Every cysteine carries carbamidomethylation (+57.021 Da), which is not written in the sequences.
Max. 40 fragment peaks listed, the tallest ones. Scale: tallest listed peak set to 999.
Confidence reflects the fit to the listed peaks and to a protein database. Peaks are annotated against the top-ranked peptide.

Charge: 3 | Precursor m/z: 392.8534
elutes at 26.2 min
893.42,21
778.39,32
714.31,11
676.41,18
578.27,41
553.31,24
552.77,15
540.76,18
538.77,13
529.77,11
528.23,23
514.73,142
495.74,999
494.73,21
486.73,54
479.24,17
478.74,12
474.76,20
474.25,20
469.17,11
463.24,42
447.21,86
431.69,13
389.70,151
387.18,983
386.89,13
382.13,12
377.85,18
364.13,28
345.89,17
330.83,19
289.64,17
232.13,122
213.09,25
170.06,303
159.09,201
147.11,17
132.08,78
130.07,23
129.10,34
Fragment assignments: 147.11 [y1 +K], 463.24 [y3 +CR], 232.13 [y3^2+], 578.27 [y4 +D], 289.64 [y4^2+], 778.39 [y6 +SL], 389.70 [y6^2+], 893.42 [y7 +D], 447.21 [y7^2+], 495.74 [y8^2+ +P], 330.83 [y8^3+], 714.31 [b6], 129.10 [y1-H2O], 486.73 [y8-H2O^2+], 387.18 [precursor-NH3^3+], 213.09 [internal PD], 528.23 [internal PDSLD], 159.09 [imm(W)]
Candidate: WPDSLDCRK
Match confidence: 99%
Modifications: only the fixed ones; Observed mass: 1175.538 Da; Residues the ladder does not order: S4-L5, C7-R8

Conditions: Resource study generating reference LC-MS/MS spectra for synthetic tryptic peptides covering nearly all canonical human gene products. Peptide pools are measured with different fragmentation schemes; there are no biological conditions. The spectra were recorded with HCD fragmentation. No biological sample was used; the peptides were synthesised.